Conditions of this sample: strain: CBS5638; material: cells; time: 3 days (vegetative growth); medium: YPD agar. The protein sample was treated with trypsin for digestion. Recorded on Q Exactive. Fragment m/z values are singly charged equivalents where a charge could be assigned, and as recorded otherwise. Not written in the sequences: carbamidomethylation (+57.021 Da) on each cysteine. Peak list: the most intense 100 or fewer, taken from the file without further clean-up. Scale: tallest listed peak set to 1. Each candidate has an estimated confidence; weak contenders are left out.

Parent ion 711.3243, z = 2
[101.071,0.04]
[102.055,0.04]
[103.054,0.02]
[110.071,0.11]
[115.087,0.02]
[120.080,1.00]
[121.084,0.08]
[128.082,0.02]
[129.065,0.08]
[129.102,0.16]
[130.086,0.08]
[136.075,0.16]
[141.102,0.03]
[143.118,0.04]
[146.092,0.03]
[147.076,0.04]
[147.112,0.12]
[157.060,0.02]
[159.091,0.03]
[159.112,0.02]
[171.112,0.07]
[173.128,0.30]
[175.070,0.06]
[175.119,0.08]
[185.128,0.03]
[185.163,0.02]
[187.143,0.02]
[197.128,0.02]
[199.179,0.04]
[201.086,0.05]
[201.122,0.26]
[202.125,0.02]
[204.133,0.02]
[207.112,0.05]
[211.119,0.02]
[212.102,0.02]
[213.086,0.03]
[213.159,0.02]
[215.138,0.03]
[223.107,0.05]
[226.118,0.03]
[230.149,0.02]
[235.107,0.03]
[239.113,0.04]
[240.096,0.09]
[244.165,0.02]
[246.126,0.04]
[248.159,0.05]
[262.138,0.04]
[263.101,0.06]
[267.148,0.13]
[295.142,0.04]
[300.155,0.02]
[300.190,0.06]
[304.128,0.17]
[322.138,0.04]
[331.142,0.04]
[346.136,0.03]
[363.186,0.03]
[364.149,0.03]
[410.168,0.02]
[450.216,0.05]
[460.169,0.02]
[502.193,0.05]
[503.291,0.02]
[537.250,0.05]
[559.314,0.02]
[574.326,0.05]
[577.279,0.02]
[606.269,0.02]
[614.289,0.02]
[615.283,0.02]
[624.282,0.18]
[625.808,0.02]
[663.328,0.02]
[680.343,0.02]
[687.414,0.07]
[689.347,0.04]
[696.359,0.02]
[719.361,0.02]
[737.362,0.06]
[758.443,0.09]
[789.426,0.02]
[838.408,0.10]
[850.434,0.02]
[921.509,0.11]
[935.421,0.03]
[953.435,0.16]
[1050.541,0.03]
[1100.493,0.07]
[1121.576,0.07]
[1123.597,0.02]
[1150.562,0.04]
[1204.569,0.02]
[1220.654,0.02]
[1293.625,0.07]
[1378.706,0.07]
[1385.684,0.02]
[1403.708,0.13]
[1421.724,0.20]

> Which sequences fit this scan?
SSFFDTISSSTDK
How sure: 99%

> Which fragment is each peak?
147.112: y1; 262.138: y2; 363.186: y3; 450.216: y4; 537.250: y5; 624.282: y6; 737.362: y7; 838.408: y8; 953.435: y9; 1100.493: y10; 175.070: b2; 322.138: b3; 129.102: y1-H2O; 130.086: y1-NH3; 606.269: y6-H2O; 719.361: y7-H2O; 935.421: y9-H2O; 615.283: y11-H2O^2; 157.060: b2-H2O; 304.128: b3-H2O; 147.076: a2; 346.136: internal FDT-H2O; 364.149: internal FDT; 410.168: internal FFD; 120.080: immonium F; 121.084: immonium F+i

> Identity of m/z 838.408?
That's y8 at m/z 838.408, in other words the last 8 residues (TISSSTDK), charge 1+.

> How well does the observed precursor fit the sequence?
A theoretical m/z of 711.3252 puts the error at -1.2 ppm.

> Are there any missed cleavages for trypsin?
None.